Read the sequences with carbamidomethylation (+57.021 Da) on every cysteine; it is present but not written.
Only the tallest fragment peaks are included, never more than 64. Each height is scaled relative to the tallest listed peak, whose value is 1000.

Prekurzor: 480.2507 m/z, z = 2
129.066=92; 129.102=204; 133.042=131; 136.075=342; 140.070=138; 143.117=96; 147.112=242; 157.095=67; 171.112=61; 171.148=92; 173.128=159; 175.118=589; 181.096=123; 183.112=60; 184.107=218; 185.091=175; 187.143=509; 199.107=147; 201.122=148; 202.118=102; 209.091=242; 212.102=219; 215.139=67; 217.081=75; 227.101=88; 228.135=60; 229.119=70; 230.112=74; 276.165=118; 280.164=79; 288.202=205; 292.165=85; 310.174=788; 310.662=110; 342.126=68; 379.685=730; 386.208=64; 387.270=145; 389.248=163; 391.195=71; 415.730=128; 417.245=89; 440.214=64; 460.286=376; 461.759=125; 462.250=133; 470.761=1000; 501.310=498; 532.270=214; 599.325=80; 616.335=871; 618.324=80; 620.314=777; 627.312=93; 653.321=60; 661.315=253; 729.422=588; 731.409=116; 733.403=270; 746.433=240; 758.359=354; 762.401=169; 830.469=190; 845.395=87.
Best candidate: EPICALTR 99%
Mods: only the fixed ones; Calculated monoisotopic mass: 958.4906 Da; Precursor mass error: -3.9 ppm; Cleavages seen: 7 of 7; Source protein: PHD-type domain-containing protein (athp-1, Q18605); Protein positions: 613-620; Protein's organism: Caenorhabditis elegans; Neutral mass: 958.487 Da
Assigned peaks: Imm-C(cam) 133.042; y1 175.118; a2 199.107; b2-H2O 209.091; b2 227.101; y2 276.165; y5++ 310.662; y3 389.248; y7++ 415.730; y4 460.286; y5 620.314; y6 733.403

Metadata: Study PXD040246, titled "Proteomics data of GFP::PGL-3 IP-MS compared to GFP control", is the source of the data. Taxonomy: Caenorhabditis elegans. The sample: material: embryos; treatment: heat stress (26 °C); extract: GFP-Trap immunoprecipitation. The proteins had been digested by trypsin. Fragment spectra were generated by HCD and measured on Orbitrap Exploris 480.